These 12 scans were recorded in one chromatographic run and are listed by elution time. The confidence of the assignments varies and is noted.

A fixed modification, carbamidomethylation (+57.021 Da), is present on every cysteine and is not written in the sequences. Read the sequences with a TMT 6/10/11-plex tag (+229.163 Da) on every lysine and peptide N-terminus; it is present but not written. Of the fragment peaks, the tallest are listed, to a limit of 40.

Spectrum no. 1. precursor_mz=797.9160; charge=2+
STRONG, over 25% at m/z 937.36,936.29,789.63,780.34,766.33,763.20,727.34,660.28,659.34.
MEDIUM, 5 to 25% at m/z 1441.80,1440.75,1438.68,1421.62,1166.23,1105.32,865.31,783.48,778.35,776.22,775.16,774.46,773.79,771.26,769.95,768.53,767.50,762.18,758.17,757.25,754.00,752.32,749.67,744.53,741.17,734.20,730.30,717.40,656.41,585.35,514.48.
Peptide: SINDASSISTSQR (prob. 90%)
Modifications: only the fixed ones | Share of listed intensity explained: 19% | Cleavages seen: 3 of 12
Assignments: 778.35 (y7); 865.31 (y8); 936.29 (y9); 659.34 (b4); 730.30 (b5); 660.28 (b4 isotope)

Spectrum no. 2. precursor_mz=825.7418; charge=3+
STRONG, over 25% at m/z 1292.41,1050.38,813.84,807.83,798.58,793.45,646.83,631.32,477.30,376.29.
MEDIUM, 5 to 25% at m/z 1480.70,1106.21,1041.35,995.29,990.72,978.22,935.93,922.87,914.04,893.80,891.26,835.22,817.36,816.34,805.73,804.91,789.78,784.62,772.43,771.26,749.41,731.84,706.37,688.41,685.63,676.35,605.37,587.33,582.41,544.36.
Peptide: QVSSPYSQGESTCETQTK (prob. 99%)
Modifications: only the fixed ones | Share of listed intensity explained: 56% | Cleavages seen: 13 of 17
Assignments: 376.29 (y1); 477.30 (y2); 605.37 (y3); 706.37 (y4); 835.22 (y5); 995.29 (y6); 685.63 (y10++); 749.41 (y11++); 922.87 (y14++); 544.36 (b3); 631.32 (b4); 891.26 (b6); 582.41 (b9++); 1292.41 (b10); 646.83 (b10++); 1480.70 (b12); 935.93 (b15++); 1050.38 (b17++); 587.33 (y3-H2O); 688.41 (y4-H2O); 676.35 (y10-H2O++); 914.04 (y14-H2O++); 731.84 (b12-H2O++); 1041.35 (b17-H2O++)

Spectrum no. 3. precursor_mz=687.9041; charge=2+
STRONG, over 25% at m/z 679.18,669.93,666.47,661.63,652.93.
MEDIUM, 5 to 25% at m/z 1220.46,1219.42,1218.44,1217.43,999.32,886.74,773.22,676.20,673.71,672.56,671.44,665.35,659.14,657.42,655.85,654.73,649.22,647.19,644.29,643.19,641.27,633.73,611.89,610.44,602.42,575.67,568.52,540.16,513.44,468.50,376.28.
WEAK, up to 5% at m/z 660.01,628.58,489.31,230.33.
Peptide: GENNELLK (prob. 90%)
Modifications: only the fixed ones | Share of listed intensity explained: 13% | Cleavages seen: 3 of 7
Assignments: 376.28 (y1); 489.31 (y2); 602.42 (y3); 773.22 (b5); 999.32 (b7); 679.18 (precursor-H2O++)

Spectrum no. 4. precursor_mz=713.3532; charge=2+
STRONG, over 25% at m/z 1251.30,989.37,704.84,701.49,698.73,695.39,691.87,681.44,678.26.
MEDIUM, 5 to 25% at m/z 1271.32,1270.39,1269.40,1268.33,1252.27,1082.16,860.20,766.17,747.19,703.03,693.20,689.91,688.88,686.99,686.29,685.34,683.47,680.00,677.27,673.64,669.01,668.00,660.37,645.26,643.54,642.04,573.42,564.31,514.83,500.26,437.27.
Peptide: NGVCSLEFDR (prob. 99%)
Modifications: only the fixed ones | Share of listed intensity explained: 17% | Cleavages seen: 5 of 9
Assignments: 437.27 (y3); 766.17 (y6); 500.26 (b3); 660.37 (b4); 747.19 (b5); 989.37 (b7); 1251.30 (b9); 642.04 (b4-H2O); 1252.27 (b9 isotope)

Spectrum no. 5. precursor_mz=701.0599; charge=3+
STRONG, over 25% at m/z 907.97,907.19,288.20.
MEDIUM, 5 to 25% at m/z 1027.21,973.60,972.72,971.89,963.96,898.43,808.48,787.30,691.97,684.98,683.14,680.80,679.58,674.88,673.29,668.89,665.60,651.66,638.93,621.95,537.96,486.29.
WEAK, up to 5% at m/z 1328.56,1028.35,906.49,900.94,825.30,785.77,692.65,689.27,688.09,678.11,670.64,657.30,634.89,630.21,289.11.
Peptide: AGQPLESDSVKQDIR (prob. 99%)
Modifications: only the fixed ones | Share of listed intensity explained: 40% | Cleavages seen: 6 of 14
Assignments: 288.20 (y2); 537.96 (y7++); 638.93 (y9++); 900.94 (y14++); 486.29 (b3); 825.30 (b6); 907.19 (b13++); 963.96 (b14++); 679.58 (b5-NH3)

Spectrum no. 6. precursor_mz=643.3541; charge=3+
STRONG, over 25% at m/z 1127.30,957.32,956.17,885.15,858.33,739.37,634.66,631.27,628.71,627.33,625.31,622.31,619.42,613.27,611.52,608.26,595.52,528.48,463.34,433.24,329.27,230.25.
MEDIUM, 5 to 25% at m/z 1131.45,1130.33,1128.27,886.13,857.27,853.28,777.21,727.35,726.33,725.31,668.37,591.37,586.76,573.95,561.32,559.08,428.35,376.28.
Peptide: GNPVAAPTGDDLQSK (prob. 90%)
Modifications: only the fixed ones | Share of listed intensity explained: 21% | Cleavages seen: 6 of 14
Assignments: 376.28 (y1); 463.34 (y2); 591.37 (y3); 595.52 (y9++); 631.27 (y10++); 668.37 (b5); 739.37 (b6); 613.27 (b11++); 777.21 (b14++)

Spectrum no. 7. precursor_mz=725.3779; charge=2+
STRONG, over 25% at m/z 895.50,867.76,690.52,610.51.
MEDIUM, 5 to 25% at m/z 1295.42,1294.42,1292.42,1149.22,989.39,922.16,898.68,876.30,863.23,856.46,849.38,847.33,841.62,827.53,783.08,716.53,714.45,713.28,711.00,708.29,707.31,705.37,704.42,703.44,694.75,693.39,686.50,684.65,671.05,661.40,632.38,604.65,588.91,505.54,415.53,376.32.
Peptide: ANICGMIQGTR (prob. 90%)
Modifications: only the fixed ones | Share of listed intensity explained: 10% | Cleavages seen: 3 of 10
Assignments: 922.16 (y8); 876.30 (b6); 989.39 (b7); 671.05 (b4-NH3); 716.53 (precursor-H2O++)

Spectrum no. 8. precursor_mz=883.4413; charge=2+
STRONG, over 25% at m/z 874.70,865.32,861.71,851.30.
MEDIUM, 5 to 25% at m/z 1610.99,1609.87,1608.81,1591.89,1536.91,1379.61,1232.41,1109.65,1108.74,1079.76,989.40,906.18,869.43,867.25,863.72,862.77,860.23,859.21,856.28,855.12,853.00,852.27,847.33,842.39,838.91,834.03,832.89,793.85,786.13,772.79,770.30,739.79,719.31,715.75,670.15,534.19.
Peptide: STQNAELCVFPDR (prob. 90%)
Modifications: only the fixed ones | Share of listed intensity explained: 13% | Cleavages seen: 4 of 12
Assignments: 534.19 (y4); 906.18 (y7); 860.23 (b6); 1232.41 (b9); 1379.61 (b10); 1591.89 (b12); 842.39 (b6-H2O)

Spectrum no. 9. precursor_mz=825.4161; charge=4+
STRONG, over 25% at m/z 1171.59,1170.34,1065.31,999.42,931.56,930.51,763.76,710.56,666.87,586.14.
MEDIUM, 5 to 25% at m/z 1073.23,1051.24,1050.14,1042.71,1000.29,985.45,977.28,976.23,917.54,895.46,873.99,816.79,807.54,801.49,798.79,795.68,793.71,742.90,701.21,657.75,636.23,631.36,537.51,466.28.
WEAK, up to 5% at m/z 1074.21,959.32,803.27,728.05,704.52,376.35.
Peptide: TEEPASDKGSEAEAHMPPPFTPYVPR (prob. 90%)
Modifications: only the fixed ones | Share of listed intensity explained: 59% | Cleavages seen: 8 of 25
Assignments: 631.36 (y5); 537.51 (y9++); 586.14 (y10++); 959.32 (b7); 795.68 (b11++); 895.46 (b13++); 999.42 (b15++); 666.87 (b15+++); 1065.31 (b16++); 710.56 (b16+++); 742.90 (b17+++); 807.54 (b19+++); 1170.34 (y10 or y19++)

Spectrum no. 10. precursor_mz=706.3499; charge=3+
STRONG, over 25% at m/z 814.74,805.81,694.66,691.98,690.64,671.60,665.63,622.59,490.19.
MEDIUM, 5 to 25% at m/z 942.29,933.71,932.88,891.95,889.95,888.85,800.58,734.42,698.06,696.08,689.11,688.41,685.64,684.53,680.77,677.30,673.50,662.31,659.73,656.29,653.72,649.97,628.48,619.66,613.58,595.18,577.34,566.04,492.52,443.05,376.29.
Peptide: AFELHGVFLHSCPGTES (prob. 99%)
Modifications: only the fixed ones | Share of listed intensity explained: 46% | Cleavages seen: 9 of 16
Assignments: 490.19 (y5); 577.34 (b3); 443.05 (b6++); 492.52 (b7++); 566.04 (b8++); 622.59 (b9++); 734.42 (b11++); 814.74 (b12++); 942.29 (b15++); 628.48 (b15+++); 671.60 (b16+++); 613.58 (b9-H2O++); 690.64 (b10++ or b4)

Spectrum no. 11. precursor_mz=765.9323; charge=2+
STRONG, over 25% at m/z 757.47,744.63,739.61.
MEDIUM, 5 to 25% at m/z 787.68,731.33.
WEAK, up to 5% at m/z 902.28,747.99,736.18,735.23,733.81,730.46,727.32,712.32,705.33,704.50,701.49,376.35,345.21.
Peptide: LTQGDYFTK (prob. 80%)
Assignments: 376.35 (y1); 787.68 (y4); 744.63 (b5); 727.32 (b5-NH3)

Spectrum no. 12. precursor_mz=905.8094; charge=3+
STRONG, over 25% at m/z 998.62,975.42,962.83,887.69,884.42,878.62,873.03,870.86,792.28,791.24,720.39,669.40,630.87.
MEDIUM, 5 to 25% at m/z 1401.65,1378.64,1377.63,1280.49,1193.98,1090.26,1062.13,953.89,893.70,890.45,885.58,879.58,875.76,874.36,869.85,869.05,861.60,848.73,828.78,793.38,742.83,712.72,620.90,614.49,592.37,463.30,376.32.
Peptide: VWIMQNETGISHDAIAQESK (prob. 99%)
Modifications: only the fixed ones | Share of listed intensity explained: 46% | Cleavages seen: 11 of 19
Assignments: 376.32 (y1); 463.30 (y2); 592.37 (y3); 720.39 (y4); 791.24 (y5); 975.42 (y7); 1090.26 (y8); 614.49 (y9++); 742.83 (y12++); 1193.98 (y19++); 1401.65 (b10); 870.86 (b13++); 962.83 (b15++); 998.62 (b16++); 953.89 (b15-H2O++); 792.28 (y5 isotope)

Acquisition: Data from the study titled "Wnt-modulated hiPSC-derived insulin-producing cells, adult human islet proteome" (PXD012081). Taxonomy: Homo sapiens. The sample: run type: fraction series; material: hiPSC-derived pancreatic endocrine cells and adult pancreatic islets (mixed in TMT pool); extract: basic pH reversed-phase peptide fraction. Digestion: trypsin. The mass spectrometer used was Orbitrap Fusion, with CID as the fragmentation method. Fragment tolerance: 0.5 m/z.